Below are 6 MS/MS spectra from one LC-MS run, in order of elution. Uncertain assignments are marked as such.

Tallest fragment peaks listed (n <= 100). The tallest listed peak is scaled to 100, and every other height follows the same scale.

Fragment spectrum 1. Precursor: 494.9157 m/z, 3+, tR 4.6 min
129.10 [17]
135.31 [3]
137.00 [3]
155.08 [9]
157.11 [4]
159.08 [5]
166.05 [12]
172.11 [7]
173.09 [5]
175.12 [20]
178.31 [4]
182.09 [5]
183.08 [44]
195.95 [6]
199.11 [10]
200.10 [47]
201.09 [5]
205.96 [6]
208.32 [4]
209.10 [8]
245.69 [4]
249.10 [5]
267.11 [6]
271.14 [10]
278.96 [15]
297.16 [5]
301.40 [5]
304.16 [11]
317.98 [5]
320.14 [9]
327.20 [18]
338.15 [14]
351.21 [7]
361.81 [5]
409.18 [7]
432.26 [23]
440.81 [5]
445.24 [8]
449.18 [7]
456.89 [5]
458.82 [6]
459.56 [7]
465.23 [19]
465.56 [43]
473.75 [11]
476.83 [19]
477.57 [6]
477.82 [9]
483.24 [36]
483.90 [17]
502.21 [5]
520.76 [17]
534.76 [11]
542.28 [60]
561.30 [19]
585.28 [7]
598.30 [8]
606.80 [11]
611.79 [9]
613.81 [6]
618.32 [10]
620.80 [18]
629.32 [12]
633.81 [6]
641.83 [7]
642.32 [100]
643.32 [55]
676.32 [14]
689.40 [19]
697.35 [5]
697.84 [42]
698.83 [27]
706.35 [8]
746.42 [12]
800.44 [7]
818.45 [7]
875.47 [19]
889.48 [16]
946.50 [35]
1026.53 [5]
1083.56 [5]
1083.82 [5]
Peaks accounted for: 175.12 = y1, 304.16 = y2, 432.26 = y3, 561.30 = y4, 689.40 = y5, 875.47 = y6, 946.50 = y7, 473.75 = y7^2+, 1083.56 = y8, 542.28 = y8^2+, 606.80 = y9^2+, 642.32 = y10^2+, 706.35 = y11^2+, 200.10 = b2, 271.14 = b3, 157.11 = y1-H2O, 465.23 = y7-NH3^2+, 598.30 = y9-NH3^2+, 633.81 = y10-NH3^2+, 697.35 = y11-H2O^2+, 697.84 = y11-NH3^2+, 182.09 = b2-H2O, 183.08 = b2-NH3, 172.11 = a2, 173.09 = internal-AE-CO, 201.09 = internal-AE, 209.10 = internal-HA, 249.10 = internal-EH-H2O, 267.11 = internal-EH, 320.14 = internal-AEH-H2O, 338.15 = internal-AEH, 409.18 = internal-AEHA
Peptide: AQAEHAE[Carbamidomethyl]KEKER
Confidence in the match: about even
Could also be: AQAEH[Carbamidomethyl]AEKEKER [less likely]; AQAEHAEK[Carbamidomethyl]EKER [less likely]
Measured neutral mass: 1481.725 Da

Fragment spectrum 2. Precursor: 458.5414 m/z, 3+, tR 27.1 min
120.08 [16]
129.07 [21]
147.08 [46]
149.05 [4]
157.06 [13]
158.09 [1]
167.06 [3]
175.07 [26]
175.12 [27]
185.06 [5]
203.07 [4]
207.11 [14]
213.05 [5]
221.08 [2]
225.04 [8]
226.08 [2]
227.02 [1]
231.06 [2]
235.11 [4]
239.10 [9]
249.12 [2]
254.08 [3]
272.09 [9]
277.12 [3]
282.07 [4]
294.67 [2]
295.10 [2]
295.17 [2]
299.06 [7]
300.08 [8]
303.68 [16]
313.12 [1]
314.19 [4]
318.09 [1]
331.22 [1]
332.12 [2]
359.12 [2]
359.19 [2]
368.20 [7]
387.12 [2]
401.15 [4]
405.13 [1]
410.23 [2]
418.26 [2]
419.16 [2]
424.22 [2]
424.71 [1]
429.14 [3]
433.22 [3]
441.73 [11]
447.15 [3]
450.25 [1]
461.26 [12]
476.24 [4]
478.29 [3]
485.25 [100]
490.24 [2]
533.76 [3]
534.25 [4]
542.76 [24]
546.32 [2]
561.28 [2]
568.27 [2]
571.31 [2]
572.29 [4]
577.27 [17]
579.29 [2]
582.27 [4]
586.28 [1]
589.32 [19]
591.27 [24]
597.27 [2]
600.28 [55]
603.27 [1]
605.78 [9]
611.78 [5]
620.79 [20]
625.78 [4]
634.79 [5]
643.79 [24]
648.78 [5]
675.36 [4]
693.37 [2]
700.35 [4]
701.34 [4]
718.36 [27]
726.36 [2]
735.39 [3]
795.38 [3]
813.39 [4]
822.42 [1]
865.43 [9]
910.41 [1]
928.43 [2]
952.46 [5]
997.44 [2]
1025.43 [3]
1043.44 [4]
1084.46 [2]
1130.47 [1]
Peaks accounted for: 175.12 = y1, 331.22 = y2, 478.29 = y3, 303.68 = y4^2+, 735.39 = y5, 368.20 = y5^2+, 441.73 = y6^2+, 485.25 = y7^2+, 542.76 = y8^2+, 600.28 = y9^2+, 643.79 = y10^2+, 175.07 = b2, 405.13 = b4, 158.09 = y1-NH3, 314.19 = y2-NH3, 461.26 = y3-NH3, 589.32 = y4-NH3, 295.17 = y4-NH3^2+, 718.36 = y5-NH3, 359.19 = y5-H2O^2+, 865.43 = y6-NH3, 433.22 = y6-NH3^2+, 952.46 = y7-NH3, 476.24 = y7-H2O^2+, 533.76 = y8-H2O^2+, 534.25 = y8-NH3^2+, 591.27 = y9-H2O^2+, 634.79 = y10-H2O^2+, 157.06 = b2-H2O, 272.09 = b3-H2O, 387.12 = b4-H2O, 147.08 = a2, 185.06 = internal-SS[Formyl]-H2O, 203.07 = internal-SS[Formyl], 207.11 = internal-SF-CO, 213.05 = internal-S[Formyl]D-H2O, 231.06 = internal-S[Formyl]D, 235.11 = internal-SF, 249.12 = internal-FE-CO, 277.12 = internal-FE, 300.08 = internal-SS[Formyl]D-H2O, 318.09 = internal-SS[Formyl]D, 561.28 = internal-EQFR, 120.08 = immonium F
Peptide: SSS[Formyl]DSFEQFRR
Confidence in the match: more likely than not
Could also be: SS[Formyl]SDSFEQFRR [less likely]; [Formyl]-SSSDSFEQFRR [less likely]
Measured neutral mass: 1372.602 Da

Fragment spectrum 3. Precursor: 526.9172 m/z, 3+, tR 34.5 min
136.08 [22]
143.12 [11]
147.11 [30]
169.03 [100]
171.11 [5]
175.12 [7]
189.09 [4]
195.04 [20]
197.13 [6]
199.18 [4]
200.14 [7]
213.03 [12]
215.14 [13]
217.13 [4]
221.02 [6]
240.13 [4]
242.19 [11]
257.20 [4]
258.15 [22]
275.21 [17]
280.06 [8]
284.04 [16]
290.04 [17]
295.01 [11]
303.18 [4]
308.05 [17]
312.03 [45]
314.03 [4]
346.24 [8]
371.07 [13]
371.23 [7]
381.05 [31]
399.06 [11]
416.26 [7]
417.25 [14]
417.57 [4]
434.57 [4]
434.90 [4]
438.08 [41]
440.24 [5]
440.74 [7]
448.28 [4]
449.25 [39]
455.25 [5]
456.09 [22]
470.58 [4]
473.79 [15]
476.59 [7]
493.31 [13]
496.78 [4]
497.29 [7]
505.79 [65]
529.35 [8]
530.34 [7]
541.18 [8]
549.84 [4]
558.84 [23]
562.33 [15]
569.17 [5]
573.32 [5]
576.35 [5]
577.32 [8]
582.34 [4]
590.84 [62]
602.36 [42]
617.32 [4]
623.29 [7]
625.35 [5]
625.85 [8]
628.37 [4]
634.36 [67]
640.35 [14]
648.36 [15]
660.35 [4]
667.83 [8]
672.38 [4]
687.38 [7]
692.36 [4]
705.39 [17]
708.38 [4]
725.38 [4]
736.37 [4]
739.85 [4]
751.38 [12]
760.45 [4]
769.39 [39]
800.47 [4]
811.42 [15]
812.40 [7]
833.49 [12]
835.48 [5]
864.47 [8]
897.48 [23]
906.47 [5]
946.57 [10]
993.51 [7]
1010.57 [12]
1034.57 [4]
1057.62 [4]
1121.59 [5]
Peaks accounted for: 147.11 = y1, 275.21 = y2, 346.24 = y3, 493.31 = y4, 640.35 = y5, 769.39 = y6, 897.48 = y7, 449.25 = y7^2+, 1010.57 = y8, 505.79 = y8^2+, 562.33 = y9^2+, 590.84 = y10^2+, 634.36 = y11^2+, 476.59 = y12^3+, 312.03 = b2, 399.06 = b3, 456.09 = b4, 569.17 = b5, 257.20 = y2-H2O, 576.35 = y5-CH4SO, 705.39 = y6-CH4SO, 751.38 = y6-H2O, 833.49 = y7-CH4SO, 417.25 = y7-CH4SO^2+, 440.24 = y7-H2O^2+, 946.57 = y8-CH4SO, 473.79 = y8-CH4SO^2+, 496.78 = y8-H2O^2+, 558.84 = y10-CH4SO^2+, 602.36 = y11-CH4SO^2+, 625.35 = y11-H2O^2+, 625.85 = y11-NH3^2+, 381.05 = b3-H2O, 438.08 = b4-H2O, 284.04 = a2, 371.07 = a3, 541.18 = a5, 143.12 = internal-GI-CO, 171.11 = internal-GI, 200.14 = internal-AK, 240.13 = internal-KE-H2O, 242.19 = internal-LK, 258.15 = internal-KE, 371.23 = internal-LKE
Peptide: C[Trioxidation]C[Carbamidomethyl]SGILKEM[Oxidation]FAKK
Confidence in the match: highly likely
Could also be: none
PTMs: trioxidation on C1, carbamidomethylation on C2 and oxidation on M9 | Cleavages seen: 12 of 12 | Measured neutral mass: 1577.730 Da | Order taken from the database: none

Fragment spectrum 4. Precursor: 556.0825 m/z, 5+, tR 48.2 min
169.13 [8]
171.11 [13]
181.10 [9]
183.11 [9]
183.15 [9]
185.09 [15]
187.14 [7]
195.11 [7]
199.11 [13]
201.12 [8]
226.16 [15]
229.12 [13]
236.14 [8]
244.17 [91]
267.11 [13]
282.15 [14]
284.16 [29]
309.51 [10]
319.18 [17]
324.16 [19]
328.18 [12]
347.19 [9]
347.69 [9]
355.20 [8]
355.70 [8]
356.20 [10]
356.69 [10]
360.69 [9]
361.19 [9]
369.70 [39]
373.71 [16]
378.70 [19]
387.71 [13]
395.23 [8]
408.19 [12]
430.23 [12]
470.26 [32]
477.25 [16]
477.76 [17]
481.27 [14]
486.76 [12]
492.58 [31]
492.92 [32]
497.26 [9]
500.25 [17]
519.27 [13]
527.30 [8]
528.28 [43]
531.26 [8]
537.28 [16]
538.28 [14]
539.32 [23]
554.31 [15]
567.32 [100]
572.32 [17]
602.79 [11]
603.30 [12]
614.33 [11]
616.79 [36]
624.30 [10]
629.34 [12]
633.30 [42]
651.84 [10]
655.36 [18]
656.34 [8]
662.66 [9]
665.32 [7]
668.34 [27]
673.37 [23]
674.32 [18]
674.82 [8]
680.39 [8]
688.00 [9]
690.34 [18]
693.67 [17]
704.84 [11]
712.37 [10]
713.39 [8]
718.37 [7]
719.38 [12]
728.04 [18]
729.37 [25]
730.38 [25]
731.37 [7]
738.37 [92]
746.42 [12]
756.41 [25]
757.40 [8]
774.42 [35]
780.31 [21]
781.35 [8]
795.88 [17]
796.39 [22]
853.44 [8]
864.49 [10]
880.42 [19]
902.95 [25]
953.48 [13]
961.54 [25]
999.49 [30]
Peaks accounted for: nothing assigned
Peptide: unassigned
Measured neutral mass: 2775.376 Da

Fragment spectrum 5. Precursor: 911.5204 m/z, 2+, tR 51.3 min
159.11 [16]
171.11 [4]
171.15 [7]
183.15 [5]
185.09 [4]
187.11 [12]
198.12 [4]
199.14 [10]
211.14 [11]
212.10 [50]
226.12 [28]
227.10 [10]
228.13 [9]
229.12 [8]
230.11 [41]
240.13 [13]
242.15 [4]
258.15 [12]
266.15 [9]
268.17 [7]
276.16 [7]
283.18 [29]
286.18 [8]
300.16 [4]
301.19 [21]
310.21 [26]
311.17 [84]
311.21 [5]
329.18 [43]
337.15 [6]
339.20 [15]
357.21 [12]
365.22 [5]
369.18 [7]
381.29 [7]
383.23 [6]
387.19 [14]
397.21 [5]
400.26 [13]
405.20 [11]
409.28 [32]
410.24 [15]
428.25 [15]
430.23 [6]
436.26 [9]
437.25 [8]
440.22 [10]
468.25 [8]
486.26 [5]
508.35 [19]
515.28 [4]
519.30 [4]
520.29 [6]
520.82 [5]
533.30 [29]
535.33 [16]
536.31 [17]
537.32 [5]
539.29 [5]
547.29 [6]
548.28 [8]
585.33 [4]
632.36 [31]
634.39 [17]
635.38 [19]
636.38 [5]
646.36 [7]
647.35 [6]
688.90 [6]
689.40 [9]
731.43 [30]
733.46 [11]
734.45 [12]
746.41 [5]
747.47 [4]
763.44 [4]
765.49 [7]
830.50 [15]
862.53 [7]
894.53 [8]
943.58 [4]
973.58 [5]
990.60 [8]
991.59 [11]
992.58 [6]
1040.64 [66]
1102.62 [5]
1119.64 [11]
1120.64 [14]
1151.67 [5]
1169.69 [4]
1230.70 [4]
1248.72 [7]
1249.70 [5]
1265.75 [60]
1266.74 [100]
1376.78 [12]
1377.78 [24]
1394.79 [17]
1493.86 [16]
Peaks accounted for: 276.16 = y2, 405.20 = y3, 533.30 = y4, 632.36 = y5, 731.43 = y6, 830.50 = y7, 943.58 = y8, 1040.64 = y9, 520.82 = y9^2+, 1169.69 = y10, 1266.74 = y11, 1394.79 = y12, 1493.86 = y13, 230.11 = b3, 329.18 = b4, 428.25 = b5, 258.15 = y2-H2O, 387.19 = y3-H2O, 515.28 = y4-H2O, 1151.67 = y10-H2O, 1248.72 = y11-H2O, 1249.70 = y11-NH3, 1376.78 = y12-H2O, 1377.78 = y12-NH3, 688.90 = y12-H2O^2+, 212.10 = b3-H2O, 311.17 = b4-H2O, 410.24 = b5-H2O, 301.19 = a4, 400.26 = a5, 159.11 = internal-SV-CO, 171.15 = internal-VV-CO, 183.15 = internal-PL-CO, 187.11 = internal-SV, 198.12 = internal-QP-CO, 199.14 = internal-VV, 211.14 = internal-PL, 226.12 = internal-QP, 227.10 = internal-PQ[Deamidated], 228.13 = internal-VQ, 268.17 = internal-SVV-H2O, 286.18 = internal-SVV, 310.21 = internal-PLV, 339.20 = internal-VKE-H2O, 357.21 = internal-VKE, 409.28 = internal-PLVV, 486.26 = internal-VKEE, 508.35 = internal-PLVVV, 536.31 = internal-PQ[Deamidated]PLV, 635.38 = internal-PQ[Deamidated]PLVV, 689.40 = y12-H2O^2+ iso1
Peptide: AASVVQPQ[Deamidated]PLVVVKEEK
Confidence in the match: highly likely
Could also be: none
PTMs: deamidation on Q8 | Cleavages seen: 13 of 16 | Measured neutral mass: 1821.026 Da | Order taken from the database: A1-S3, E16-K17

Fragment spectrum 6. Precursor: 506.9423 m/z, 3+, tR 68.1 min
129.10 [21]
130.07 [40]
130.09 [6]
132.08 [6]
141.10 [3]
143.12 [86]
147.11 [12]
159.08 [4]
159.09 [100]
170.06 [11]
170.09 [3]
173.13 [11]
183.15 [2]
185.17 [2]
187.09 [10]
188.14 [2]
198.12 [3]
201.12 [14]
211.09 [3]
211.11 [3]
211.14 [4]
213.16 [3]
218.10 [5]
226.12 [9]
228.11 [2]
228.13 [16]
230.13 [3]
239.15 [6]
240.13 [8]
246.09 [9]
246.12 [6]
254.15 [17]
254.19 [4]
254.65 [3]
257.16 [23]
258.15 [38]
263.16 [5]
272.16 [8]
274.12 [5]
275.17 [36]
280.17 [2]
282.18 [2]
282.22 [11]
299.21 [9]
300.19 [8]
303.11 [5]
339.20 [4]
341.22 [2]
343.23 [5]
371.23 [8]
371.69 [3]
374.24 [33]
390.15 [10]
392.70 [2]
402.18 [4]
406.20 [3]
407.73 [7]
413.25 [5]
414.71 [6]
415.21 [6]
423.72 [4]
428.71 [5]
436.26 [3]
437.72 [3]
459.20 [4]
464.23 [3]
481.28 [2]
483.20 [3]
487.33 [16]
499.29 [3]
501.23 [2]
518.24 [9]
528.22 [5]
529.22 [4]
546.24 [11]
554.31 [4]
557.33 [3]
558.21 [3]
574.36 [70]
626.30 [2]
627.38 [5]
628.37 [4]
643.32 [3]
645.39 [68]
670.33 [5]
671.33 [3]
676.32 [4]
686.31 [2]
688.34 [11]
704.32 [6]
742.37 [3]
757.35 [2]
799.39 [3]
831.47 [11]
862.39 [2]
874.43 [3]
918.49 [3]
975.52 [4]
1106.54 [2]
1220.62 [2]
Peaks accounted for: 147.11 = y1, 275.17 = y2, 374.24 = y3, 487.33 = y4, 574.36 = y5, 645.39 = y6, 831.47 = y7, 1220.62 = y11, 299.21 = b2, 413.25 = b3, 688.34 = b6, 874.43 = b7, 437.72 = b7^2+, 129.10 = y1-H2O, 130.09 = y1-NH3, 257.16 = y2-H2O, 258.15 = y2-NH3, 557.33 = y5-NH3, 627.38 = y6-H2O, 628.37 = y6-NH3, 407.73 = y7-NH3^2+, 282.18 = b2-NH3, 141.10 = b2-H2O^2+, 198.12 = b3-H2O^2+, 670.33 = b6-H2O, 671.33 = b6-NH3, 428.71 = b7-H2O^2+, 464.23 = b8-H2O^2+, 159.08 = internal-AS, 173.13 = internal-SL-CO, 185.17 = internal-LV-CO, 201.12 = internal-SL, 213.16 = internal-LV, 218.10 = internal-NM-CO, 228.13 = internal-VQ, 246.09 = internal-NM, 246.12 = internal-SW-CO, 254.15 = internal-ASL-H2O, 272.16 = internal-ASL, 274.12 = internal-SW, 300.19 = internal-SLV, 303.11 = internal-NMG, 341.22 = internal-LVQ, 371.23 = internal-ASLV, 390.15 = internal-NMGS, 159.09 = immonium W
Peptide: IK[Carbamidomethyl]NMGSWASLVQK
Confidence in the match: about even
Could also be: [Carbamidomethyl]-IKNMGSWASLVQK [less likely]
Measured neutral mass: 1517.805 Da

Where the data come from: The sample was taken from Homo sapiens. The peptides result from digestion with trypsin. The measurements used Orbitrap Fusion Lumos as the mass spectrometer and HCD for fragmentation.